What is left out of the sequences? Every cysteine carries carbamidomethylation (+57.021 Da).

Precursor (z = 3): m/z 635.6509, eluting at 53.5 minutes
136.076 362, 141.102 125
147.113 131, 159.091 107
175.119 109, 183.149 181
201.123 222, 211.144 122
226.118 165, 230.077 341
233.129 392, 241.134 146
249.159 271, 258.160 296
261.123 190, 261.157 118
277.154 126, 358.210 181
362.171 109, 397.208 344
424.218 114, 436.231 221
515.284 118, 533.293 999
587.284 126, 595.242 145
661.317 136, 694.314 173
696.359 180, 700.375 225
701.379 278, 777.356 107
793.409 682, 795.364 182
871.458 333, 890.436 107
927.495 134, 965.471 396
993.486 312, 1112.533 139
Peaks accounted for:
- 533.293: y(5)
- 793.409: y(7)
- 965.471: b(9)
- 233.129: int. PY-CO
- 136.076: imm(Y)
- 397.208: y(7)(2+)
- 230.077: int. ND
- 201.123: a(2)
- 261.123: int. PY
- 795.364: b(7)
- 696.359: y(6)
- 694.314: b(6)
- 595.242: b(5)
- 1112.533: b(10)
- 147.113: y(1)
- 515.284: y(5)-H2O
- 362.171: int. YPT
- 777.356: b(7)-H2O
- 890.436: b(8)-H2O
Peptide candidates:
  DLNDHVTIGFPYPTTSK (0.98)
Theoretical neutral mass: 1903.9316 Da
Explained intensity: 58%
Bonds covered: 8 of 16
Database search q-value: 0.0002
Organism: Psylliodes chrysocephalus
Observed mass: 1903.931 Da
Residues the ladder does not order: D1-H5, I8-G9, P13-S16

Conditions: Sample origin: Psylliodes chrysocephalus. Conditions of this sample: material: whole body, adult females (pool of 4). Protease used: trypsin. Precursors were fragmented using HCD; instrument: Q Exactive.